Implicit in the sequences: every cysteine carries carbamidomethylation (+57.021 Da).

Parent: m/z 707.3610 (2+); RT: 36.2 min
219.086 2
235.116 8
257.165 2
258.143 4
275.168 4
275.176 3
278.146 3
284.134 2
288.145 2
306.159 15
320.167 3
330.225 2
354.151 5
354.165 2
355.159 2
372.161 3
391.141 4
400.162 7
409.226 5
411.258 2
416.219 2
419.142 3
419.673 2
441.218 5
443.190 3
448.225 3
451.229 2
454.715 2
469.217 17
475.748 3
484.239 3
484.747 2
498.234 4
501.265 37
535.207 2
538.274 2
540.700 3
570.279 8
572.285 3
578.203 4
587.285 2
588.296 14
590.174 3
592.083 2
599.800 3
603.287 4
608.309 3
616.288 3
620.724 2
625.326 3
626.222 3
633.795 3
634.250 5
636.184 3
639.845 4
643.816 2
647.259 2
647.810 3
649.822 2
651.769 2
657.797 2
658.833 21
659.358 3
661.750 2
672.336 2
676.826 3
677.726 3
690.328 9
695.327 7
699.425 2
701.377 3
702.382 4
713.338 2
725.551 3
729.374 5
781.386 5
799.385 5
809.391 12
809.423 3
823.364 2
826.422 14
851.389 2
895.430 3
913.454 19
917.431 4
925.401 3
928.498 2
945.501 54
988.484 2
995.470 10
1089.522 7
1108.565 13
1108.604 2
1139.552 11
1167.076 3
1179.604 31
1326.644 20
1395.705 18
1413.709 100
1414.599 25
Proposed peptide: PHAYPFLSPEQK [99%]
Formula: C67H96N16O18
Calculated mass: 1412.7089 Da
Precursor mass error: -1.0 ppm
Backbone bonds with an ion: 8 of 11
Precursor neutral mass: 1412.707 Da
Peak labels: 235.116 is b(2), 258.143 is y(2)-NH3, 275.168 is y(2), 288.145 is b(3)-H2O, 306.159 is b(3), 355.159 is int PEQ, 416.219 is y(7)-NH3++, 448.225 is b(8)-H2O++, 469.217 is b(4), 484.239 is y(4)-NH3, 501.265 is y(4), 570.279 is b(10)++, 588.296 is y(5), 649.822 is y(11)-H2O++, 658.833 is y(11)++, 695.327 is b(6)-H2O, 701.377 is y(6), 713.338 is b(6), 826.422 is b(7), 913.454 is b(8), 945.501 is y(8), 1108.565 is y(9), 1139.552 is b(10), 1179.604 is y(10), 1413.709 is precursor

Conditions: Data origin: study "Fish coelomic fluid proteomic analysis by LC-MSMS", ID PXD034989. Enzyme used for proteolysis: trypsin. These spectra were measured on timsTOF Pro.